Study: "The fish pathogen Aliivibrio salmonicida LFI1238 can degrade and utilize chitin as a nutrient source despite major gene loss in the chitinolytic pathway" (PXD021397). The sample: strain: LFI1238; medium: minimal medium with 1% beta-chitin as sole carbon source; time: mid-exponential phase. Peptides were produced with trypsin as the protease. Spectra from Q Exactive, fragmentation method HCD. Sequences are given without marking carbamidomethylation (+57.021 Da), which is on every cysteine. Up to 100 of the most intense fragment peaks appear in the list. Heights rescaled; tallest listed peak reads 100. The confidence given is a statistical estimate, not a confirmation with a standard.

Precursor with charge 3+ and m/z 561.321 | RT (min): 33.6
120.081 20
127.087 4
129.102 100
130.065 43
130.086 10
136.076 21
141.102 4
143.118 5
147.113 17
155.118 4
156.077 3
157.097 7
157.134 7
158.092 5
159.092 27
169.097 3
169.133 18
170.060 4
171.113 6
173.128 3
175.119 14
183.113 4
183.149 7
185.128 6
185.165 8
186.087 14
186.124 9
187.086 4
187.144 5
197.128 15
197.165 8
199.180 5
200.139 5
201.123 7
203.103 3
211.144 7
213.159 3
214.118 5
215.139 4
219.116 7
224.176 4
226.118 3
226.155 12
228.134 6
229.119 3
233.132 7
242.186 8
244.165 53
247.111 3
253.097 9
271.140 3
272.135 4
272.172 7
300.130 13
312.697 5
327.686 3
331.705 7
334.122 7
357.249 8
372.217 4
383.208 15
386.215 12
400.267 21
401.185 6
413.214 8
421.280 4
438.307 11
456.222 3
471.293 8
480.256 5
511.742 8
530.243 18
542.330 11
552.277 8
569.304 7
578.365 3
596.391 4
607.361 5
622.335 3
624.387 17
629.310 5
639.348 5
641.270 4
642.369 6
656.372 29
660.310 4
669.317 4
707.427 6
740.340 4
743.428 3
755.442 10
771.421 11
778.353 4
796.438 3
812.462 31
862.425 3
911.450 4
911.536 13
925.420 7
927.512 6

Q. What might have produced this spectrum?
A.
1. KLPVWM(ox)VGVNANLPK (99%)

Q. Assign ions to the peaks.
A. 147.113 is y1, 244.165 is y2, 357.249 is y3, 471.293 is y4, 542.330 is y5, 656.372 is y6, 755.442 is y7, 812.462 is y8, 911.536 is y9, 242.186 is b2, 438.307 is b4, 624.387 is b5, 312.697 is b5^2, 771.421 is b6, 386.215 is b6^2, 927.512 is b8, 129.102 is y1-H2O, 130.086 is y1-NH3, 226.155 is y2-H2O, 639.348 is y6-NH3, 224.176 is b2-H2O, 421.280 is b4-NH3, 211.144 is b4-NH3^2, 607.361 is b5-NH3, 707.427 is b6-CH4SO, 596.391 is a5, 743.428 is a6, 271.140 is internal GVN, 300.130 is internal NAN, 383.208 is internal PVW, 413.214 is internal NANL, 530.243 is internal PVWM(ox), 629.310 is internal PVWM(ox)V, 159.092 is Imm-W

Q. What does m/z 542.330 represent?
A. Peak at m/z 542.330, assigned y5: the last 5 residues (ANLPK), charge 1+.

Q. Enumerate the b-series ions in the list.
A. b2, b4, b5, b6 and b8.

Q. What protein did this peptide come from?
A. tRNA pseudouridine synthase A (truA, B6EIW6), residues 70 to 84.

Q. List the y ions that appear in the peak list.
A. y1, y2, y3, y4, y5, y6, y7, y8 and y9.